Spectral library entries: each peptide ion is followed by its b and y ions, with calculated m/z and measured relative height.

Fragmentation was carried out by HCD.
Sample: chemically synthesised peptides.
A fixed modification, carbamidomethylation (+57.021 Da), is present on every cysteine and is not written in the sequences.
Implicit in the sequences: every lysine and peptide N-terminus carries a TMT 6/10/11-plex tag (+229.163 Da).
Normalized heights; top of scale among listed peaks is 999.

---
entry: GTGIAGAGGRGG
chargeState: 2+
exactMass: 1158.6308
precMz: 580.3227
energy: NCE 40
ms2:
- mz: 133.061
  height: 150
  ann: "y(2)"
- mz: 287.192
  height: 230
  ann: "b(1)"
- mz: 388.239
  height: 180
  ann: "b(2)"
- mz: 403.205
  height: 160
  ann: "y(5)"
- mz: 445.261
  height: 450
  ann: "b(3)"
- mz: 514.296
  height: 420
  ann: "b(10)^2+"
- mz: 531.263
  height: 380
  ann: "y(7)"
- mz: 558.345
  height: 579
  ann: "b(4)"
- mz: 602.300
  height: 370
  ann: "y(8)"
- mz: 629.382
  height: 519
  ann: "b(5)"
- mz: 686.403
  height: 999
  ann: "b(6)"
- mz: 757.441
  height: 460
  ann: "b(7)"
- mz: 772.406
  height: 320
  ann: "y(10)"
- mz: 814.462
  height: 220
  ann: "b(8)"
- mz: 871.484
  height: 260
  ann: "b(9)"
- mz: 873.454
  height: 340
  ann: "y(11)"

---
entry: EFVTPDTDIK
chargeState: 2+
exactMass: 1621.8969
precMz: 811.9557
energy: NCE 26
ms2:
- mz: 359.213
  height: 250
  ann: "b(1)"
- mz: 376.276
  height: 340
  ann: "y(1)"
- mz: 489.360
  height: 999
  ann: "y(2)"
- mz: 506.281
  height: 270
  ann: "b(2)"
- mz: 605.350
  height: 470
  ann: "b(3)"
- mz: 705.434
  height: 549
  ann: "y(4)"
- mz: 706.397
  height: 779
  ann: "b(4)"
- mz: 917.514
  height: 819
  ann: "y(6)"
- mz: 918.477
  height: 589
  ann: "b(6)"
- mz: 1018.562
  height: 490
  ann: "y(7)"
- mz: 1117.630
  height: 90
  ann: "y(8)"
- mz: 1134.552
  height: 999
  ann: "b(8)"
- mz: 1247.636
  height: 90
  ann: "b(9)"
- mz: 1264.699
  height: 190
  ann: "y(9)"

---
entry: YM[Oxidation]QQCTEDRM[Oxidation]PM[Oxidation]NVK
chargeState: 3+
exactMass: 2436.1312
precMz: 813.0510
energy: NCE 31
ms2:
- mz: 376.276
  height: 599
  ann: "y(1)"
- mz: 393.234
  height: 472
  ann: "b(1)"
- mz: 417.241
  height: 509
  ann: "y(5)^2+"
- mz: 475.344
  height: 145
  ann: "y(2)"
- mz: 490.759
  height: 73
  ann: "y(6)^2+"
- mz: 540.269
  height: 182
  ann: "b(2)"
- mz: 568.810
  height: 999
  ann: "y(7)^2+"
- mz: 589.387
  height: 254
  ann: "y(3)"
- mz: 626.323
  height: 545
  ann: "y(8)^2+"
- mz: 668.328
  height: 182
  ann: "b(3)"
- mz: 690.844
  height: 91
  ann: "y(9)^2+"
- mz: 729.321
  height: 581
  ann: "b(9)^2+"
- mz: 736.422
  height: 36
  ann: "y(4)"
- mz: 796.386
  height: 200
  ann: "b(4)"
- mz: 802.839
  height: 182
  ann: "b(10)^2+"
- mz: 833.475
  height: 563
  ann: "y(5)"
- mz: 885.413
  height: 127
  ann: "y(12)^2+"
- mz: 949.442
  height: 127
  ann: "y(13)^2+"
- mz: 956.417
  height: 109
  ann: "b(5)"
- mz: 980.511
  height: 91
  ann: "y(6)"
- mz: 1022.960
  height: 145
  ann: "y(14)^2+"
- mz: 1031.439
  height: 145
  ann: "b(14)^2+"
- mz: 1057.464
  height: 127
  ann: "b(6)"
- mz: 1186.507
  height: 454
  ann: "b(7)"
- mz: 1301.534
  height: 636
  ann: "b(8)"

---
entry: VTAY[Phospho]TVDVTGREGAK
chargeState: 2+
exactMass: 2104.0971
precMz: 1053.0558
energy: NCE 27
ms2:
- mz: 329.239
  height: 559
  ann: "b(1)"
- mz: 376.276
  height: 320
  ann: "y(1)"
- mz: 430.286
  height: 230
  ann: "b(2)"
- mz: 501.323
  height: 140
  ann: "b(3)"
- mz: 504.334
  height: 260
  ann: "y(3)"
- mz: 633.377
  height: 120
  ann: "y(4)"
- mz: 744.353
  height: 100
  ann: "b(4)"
- mz: 838.416
  height: 90
  ann: "y(13)^2+"
- mz: 846.500
  height: 220
  ann: "y(6)"
- mz: 888.940
  height: 210
  ann: "y(14)^2+"
- mz: 944.469
  height: 90
  ann: "b(6)"
- mz: 947.547
  height: 230
  ann: "y(7)"
- mz: 1046.616
  height: 999
  ann: "y(8)"
- mz: 1059.496
  height: 909
  ann: "b(7)"
- mz: 1158.565
  height: 180
  ann: "b(8)"
- mz: 1161.642
  height: 170
  ann: "y(9)"
- mz: 1260.711
  height: 80
  ann: "y(10)"
- mz: 1361.759
  height: 80
  ann: "y(11)"
- mz: 1601.777
  height: 60
  ann: "b(12)"
- mz: 1776.873
  height: 120
  ann: "y(14)"

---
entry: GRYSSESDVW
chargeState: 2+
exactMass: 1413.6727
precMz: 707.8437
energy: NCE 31
ms2:
- mz: 205.097
  height: 80
  ann: "y(1)"
- mz: 304.166
  height: 20
  ann: "y(2)"
- mz: 455.235
  height: 40
  ann: "b(6)^2+"
- mz: 498.751
  height: 20
  ann: "b(7)^2+"
- mz: 556.265
  height: 999
  ann: "b(8)^2+"
- mz: 605.799
  height: 140
  ann: "b(9)^2+"
- mz: 909.463
  height: 10
  ann: "b(6)"
- mz: 1111.522
  height: 200
  ann: "b(8)"
- mz: 1210.590
  height: 50
  ann: "b(9)"

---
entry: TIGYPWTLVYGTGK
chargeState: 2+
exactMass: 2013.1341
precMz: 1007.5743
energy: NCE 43
ms2:
- mz: 331.218
  height: 789
  ann: "b(1)"
- mz: 376.276
  height: 180
  ann: "y(1)"
- mz: 433.297
  height: 220
  ann: "y(2)"
- mz: 444.302
  height: 380
  ann: "b(2)"
- mz: 501.323
  height: 999
  ann: "b(3)"
- mz: 534.345
  height: 120
  ann: "y(3)"
- mz: 591.366
  height: 310
  ann: "y(4)"
- mz: 664.387
  height: 559
  ann: "b(4)"
- mz: 754.430
  height: 360
  ann: "y(5)"
- mz: 761.440
  height: 50
  ann: "b(5)"
- mz: 853.498
  height: 160
  ann: "y(6)"
- mz: 947.519
  height: 60
  ann: "b(6)"
- mz: 966.582
  height: 70
  ann: "y(7)"
- mz: 1048.567
  height: 70
  ann: "b(7)"
- mz: 1067.630
  height: 60
  ann: "y(8)"
- mz: 1161.651
  height: 40
  ann: "b(8)"
- mz: 1260.719
  height: 30
  ann: "b(9)"
- mz: 1350.762
  height: 40
  ann: "y(10)"

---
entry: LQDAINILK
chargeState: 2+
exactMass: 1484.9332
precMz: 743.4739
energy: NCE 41
ms2:
- mz: 343.254
  height: 400
  ann: "b(1)"
- mz: 376.276
  height: 539
  ann: "y(1)"
- mz: 471.313
  height: 220
  ann: "b(2)"
- mz: 489.360
  height: 360
  ann: "y(2)"
- mz: 586.340
  height: 999
  ann: "b(3)"
- mz: 602.444
  height: 140
  ann: "y(3)"
- mz: 657.377
  height: 549
  ann: "b(4)"
- mz: 716.487
  height: 220
  ann: "y(4)"
- mz: 770.461
  height: 310
  ann: "b(5)"
- mz: 829.571
  height: 80
  ann: "y(5)"
- mz: 884.504
  height: 509
  ann: "b(6)"
- mz: 900.608
  height: 130
  ann: "y(6)"
- mz: 997.588
  height: 160
  ann: "b(7)"
- mz: 1015.635
  height: 60
  ann: "y(7)"
- mz: 1110.672
  height: 50
  ann: "b(8)"
- mz: 1143.693
  height: 50
  ann: "y(8)"

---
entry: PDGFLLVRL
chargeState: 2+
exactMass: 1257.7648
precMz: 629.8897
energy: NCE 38
ms2:
- mz: 132.102
  height: 40
  ann: "y(1)"
- mz: 288.203
  height: 80
  ann: "y(2)"
- mz: 387.271
  height: 100
  ann: "y(3)"
- mz: 442.250
  height: 849
  ann: "b(2)"
- mz: 499.271
  height: 80
  ann: "b(3)"
- mz: 500.355
  height: 50
  ann: "y(4)"
- mz: 564.342
  height: 300
  ann: "b(8)^2+"
- mz: 613.440
  height: 80
  ann: "y(5)"
- mz: 646.340
  height: 480
  ann: "b(4)"
- mz: 759.424
  height: 759
  ann: "b(5)"
- mz: 817.529
  height: 999
  ann: "y(7)"
- mz: 872.508
  height: 739
  ann: "b(6)"
- mz: 932.556
  height: 130
  ann: "y(8)"
- mz: 971.576
  height: 250
  ann: "b(7)"

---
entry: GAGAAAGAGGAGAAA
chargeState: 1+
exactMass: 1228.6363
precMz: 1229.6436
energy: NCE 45
ms2:
- mz: 287.192
  height: 400
  ann: "b(1)"
- mz: 358.229
  height: 450
  ann: "b(2)"
- mz: 415.250
  height: 939
  ann: "b(3)"
- mz: 486.287
  height: 999
  ann: "b(4)"
- mz: 557.324
  height: 629
  ann: "b(5)"
- mz: 628.362
  height: 220
  ann: "b(6)"
- mz: 685.383
  height: 230
  ann: "b(7)"
- mz: 756.420
  height: 50
  ann: "b(8)"
- mz: 813.442
  height: 50
  ann: "b(9)"
- mz: 870.463
  height: 60
  ann: "b(10)"

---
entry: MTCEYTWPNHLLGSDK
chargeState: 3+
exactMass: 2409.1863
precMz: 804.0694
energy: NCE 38
ms2:
- mz: 361.211
  height: 170
  ann: "b(1)"
- mz: 376.276
  height: 879
  ann: "y(1)"
- mz: 462.258
  height: 200
  ann: "b(2)"
- mz: 491.303
  height: 140
  ann: "y(2)"
- mz: 499.795
  height: 70
  ann: "y(7)^2+"
- mz: 556.817
  height: 10
  ann: "y(8)^2+"
- mz: 578.335
  height: 160
  ann: "y(3)"
- mz: 605.343
  height: 40
  ann: "y(9)^2+"
- mz: 622.289
  height: 140
  ann: "b(3)"
- mz: 635.356
  height: 819
  ann: "y(4)"
- mz: 698.383
  height: 20
  ann: "y(10)^2+"
- mz: 748.440
  height: 999
  ann: "y(5)"
- mz: 751.332
  height: 490
  ann: "b(4)"
- mz: 775.342
  height: 70
  ann: "b(10)^2+"
- mz: 831.884
  height: 20
  ann: "b(11)^2+"
- mz: 861.524
  height: 310
  ann: "y(6)"
- mz: 888.426
  height: 20
  ann: "b(12)^2+"
- mz: 914.395
  height: 340
  ann: "b(5)"
- mz: 1015.443
  height: 490
  ann: "b(6)"
- mz: 1112.626
  height: 30
  ann: "y(8)"
- mz: 1201.522
  height: 150
  ann: "b(7)"
- mz: 1209.679
  height: 50
  ann: "y(9)"
- mz: 1412.618
  height: 50
  ann: "b(9)"

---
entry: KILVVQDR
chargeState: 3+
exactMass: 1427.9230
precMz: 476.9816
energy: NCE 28
ms2:
- mz: 175.119
  height: 769
  ann: "y(1)"
- mz: 290.146
  height: 20
  ann: "y(2)"
- mz: 294.218
  height: 190
  ann: "b(1)^2+"
- mz: 350.760
  height: 220
  ann: "b(2)^2+"
- mz: 407.302
  height: 350
  ann: "b(3)^2+"
- mz: 418.204
  height: 30
  ann: "y(3)"
- mz: 456.836
  height: 390
  ann: "b(4)^2+"
- mz: 506.370
  height: 360
  ann: "b(5)^2+"
- mz: 517.273
  height: 90
  ann: "y(4)"
- mz: 570.399
  height: 150
  ann: "b(6)^2+"
- mz: 616.341
  height: 130
  ann: "y(5)"
- mz: 627.913
  height: 999
  ann: "b(7)^2+"
- mz: 729.425
  height: 80
  ann: "y(6)"
- mz: 842.509
  height: 50
  ann: "y(7)"